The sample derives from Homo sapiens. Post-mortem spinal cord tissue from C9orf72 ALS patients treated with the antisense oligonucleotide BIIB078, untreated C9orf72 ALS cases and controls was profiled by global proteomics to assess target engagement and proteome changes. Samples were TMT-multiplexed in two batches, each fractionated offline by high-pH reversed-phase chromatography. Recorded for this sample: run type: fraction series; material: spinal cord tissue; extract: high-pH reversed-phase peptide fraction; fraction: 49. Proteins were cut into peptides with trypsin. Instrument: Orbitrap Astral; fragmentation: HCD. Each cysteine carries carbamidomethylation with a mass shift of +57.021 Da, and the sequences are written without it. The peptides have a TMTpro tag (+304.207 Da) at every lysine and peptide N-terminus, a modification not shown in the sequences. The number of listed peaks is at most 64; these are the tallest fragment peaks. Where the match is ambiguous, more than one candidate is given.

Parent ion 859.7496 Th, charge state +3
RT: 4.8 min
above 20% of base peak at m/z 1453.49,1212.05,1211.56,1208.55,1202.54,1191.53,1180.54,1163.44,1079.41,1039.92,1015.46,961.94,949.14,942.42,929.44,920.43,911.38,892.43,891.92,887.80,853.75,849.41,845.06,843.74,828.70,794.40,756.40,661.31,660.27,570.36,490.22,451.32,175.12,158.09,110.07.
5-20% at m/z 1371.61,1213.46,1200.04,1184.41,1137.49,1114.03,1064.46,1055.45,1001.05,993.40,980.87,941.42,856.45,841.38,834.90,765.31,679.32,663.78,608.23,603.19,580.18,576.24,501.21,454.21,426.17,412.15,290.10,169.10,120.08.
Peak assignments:
- 120.08: immonium F
- 158.09: y1-NH3
- 175.12: y1
- 290.10: int N[+0.9840]SS
- 490.22: y5-NH3
- 661.31: b10^2
- 794.40: y8
- 834.90: b13^2
- 853.75: prec-H2O^3
- 892.43: b14^2
- 920.43: y17-H2O^2
- 929.44: y17^2
- 1015.46: y19^2
- 1114.03: b19-H2O^2
Interpretation: GVSGDRDENSFSLN[+0.9840]SSISSSAR
How sure: 0.25
Lower-ranked matches: none of these (0.75)